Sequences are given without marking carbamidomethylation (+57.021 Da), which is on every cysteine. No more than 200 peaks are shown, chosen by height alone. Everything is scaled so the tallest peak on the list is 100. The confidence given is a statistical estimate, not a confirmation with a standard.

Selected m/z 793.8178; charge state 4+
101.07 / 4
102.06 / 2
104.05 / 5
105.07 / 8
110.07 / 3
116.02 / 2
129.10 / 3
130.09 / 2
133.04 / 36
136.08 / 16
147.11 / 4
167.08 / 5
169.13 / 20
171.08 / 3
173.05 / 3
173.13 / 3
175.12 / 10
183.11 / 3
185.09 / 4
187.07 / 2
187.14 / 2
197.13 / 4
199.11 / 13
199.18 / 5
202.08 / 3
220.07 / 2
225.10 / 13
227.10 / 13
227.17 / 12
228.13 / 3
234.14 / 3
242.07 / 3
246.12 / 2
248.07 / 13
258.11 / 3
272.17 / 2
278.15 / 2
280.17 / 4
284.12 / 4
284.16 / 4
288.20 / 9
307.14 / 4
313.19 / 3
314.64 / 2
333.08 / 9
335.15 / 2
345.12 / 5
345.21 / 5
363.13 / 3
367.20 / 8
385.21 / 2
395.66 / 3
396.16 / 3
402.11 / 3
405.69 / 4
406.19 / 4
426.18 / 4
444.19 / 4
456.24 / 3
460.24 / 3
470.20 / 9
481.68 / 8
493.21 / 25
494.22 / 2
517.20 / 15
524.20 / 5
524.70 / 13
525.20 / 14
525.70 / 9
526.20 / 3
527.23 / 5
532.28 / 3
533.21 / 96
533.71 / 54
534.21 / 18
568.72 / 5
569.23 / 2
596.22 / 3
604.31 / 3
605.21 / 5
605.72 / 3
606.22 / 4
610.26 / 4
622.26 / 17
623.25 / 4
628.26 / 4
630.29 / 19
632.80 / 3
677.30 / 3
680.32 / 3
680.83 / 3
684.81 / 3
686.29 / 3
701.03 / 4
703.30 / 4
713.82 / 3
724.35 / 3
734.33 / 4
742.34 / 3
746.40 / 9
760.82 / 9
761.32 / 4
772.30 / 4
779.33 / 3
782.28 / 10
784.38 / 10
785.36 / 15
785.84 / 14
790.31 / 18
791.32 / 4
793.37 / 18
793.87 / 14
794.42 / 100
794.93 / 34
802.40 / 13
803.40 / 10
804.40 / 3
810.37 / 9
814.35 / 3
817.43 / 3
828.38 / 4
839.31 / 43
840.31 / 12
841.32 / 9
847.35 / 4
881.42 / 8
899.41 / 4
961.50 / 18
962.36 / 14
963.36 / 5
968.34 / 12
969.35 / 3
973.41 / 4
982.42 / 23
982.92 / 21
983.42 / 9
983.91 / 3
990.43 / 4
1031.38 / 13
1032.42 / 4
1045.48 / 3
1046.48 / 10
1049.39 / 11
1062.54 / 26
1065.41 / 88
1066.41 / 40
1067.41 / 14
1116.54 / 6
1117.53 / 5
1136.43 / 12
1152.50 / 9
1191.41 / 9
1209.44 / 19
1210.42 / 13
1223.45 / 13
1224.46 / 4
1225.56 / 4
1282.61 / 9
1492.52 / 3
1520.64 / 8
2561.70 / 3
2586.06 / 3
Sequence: SHYELCGDSCPVSCPSLSAPEGCESACR
Match confidence: confident, 99%
Formula: C125H194N38O49S5; Matched intensity: 61%; Bond coverage: 20 of 27; Source protein: IgGFc-binding protein (FCGBP, Q9Y6R7); Residues: 4743-4770; Protein's organism: Homo sapiens; Observed mass: 3171.242 Da
Assigned peaks: immonium E = 102.06, immonium H = 110.07, immonium C(cam) = 133.04, immonium Y = 136.08, int. PS-18 = 167.08, int. PV-28 = 169.13, int. GD = 173.05, y1 = 175.12, int. PS = 185.09, int. EG = 187.07, int. PV = 197.13, int. PE-28 = 199.11, int. SC-28 = 220.07, b2 = 225.10, int. PE = 227.10, int. SC = 248.07, int. PEG = 284.12, int. PVS = 284.16, int. CGD = 333.08, y2 = 335.15, int. SCP = 345.12, int. PSLS = 385.21, b6^2 = 395.66, b6^2 13C = 396.16, y3 = 406.19, int. PSLSA = 456.24, b8^2 = 481.68, y4 = 493.21, y4 13C = 494.22, b4 = 517.20, y9-18^2 = 524.20, y9-17^2 = 524.70, b9^2 = 525.20, b9^2 13C = 525.70, y9^2 = 533.21, y9^2 13C = 533.71, y9^2 13C2 = 534.21, y10^2 = 568.72, y10^2 13C = 569.23, b10-18^2 = 596.22, b10^2 = 605.21, b10^2 13C = 605.72, b10^2 13C2 = 606.22, y5 = 622.26, b5 = 630.29, y13-18^2 = 703.30, y14^2 = 760.82, y14^2 13C = 761.32, b6-18 = 772.30, y6 = 782.28, b6 = 790.31, y7 = 839.31, y7 13C = 840.31, y7 13C2 = 841.32, b7 = 847.35, b8 = 962.36, b8 13C = 963.36, y8 = 968.34, y8 13C = 969.35, y18-18^2 = 973.41, y18^2 = 982.42, y18^2 13C = 982.92, b9-18 = 1031.38, b9 = 1049.39, y9 = 1065.41, y9 13C = 1066.41, y9 13C2 = 1067.41, y10 = 1136.43, b10-18 = 1191.41, b10 = 1209.44, y11 = 1223.45, y11 13C = 1224.46, y14 = 1520.64

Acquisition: Sample origin: Homo sapiens. The sample: material: colorectal tissue, microdissected cells (FFPE); clinical group: normal mucosa. Peptides were fragmented with HCD.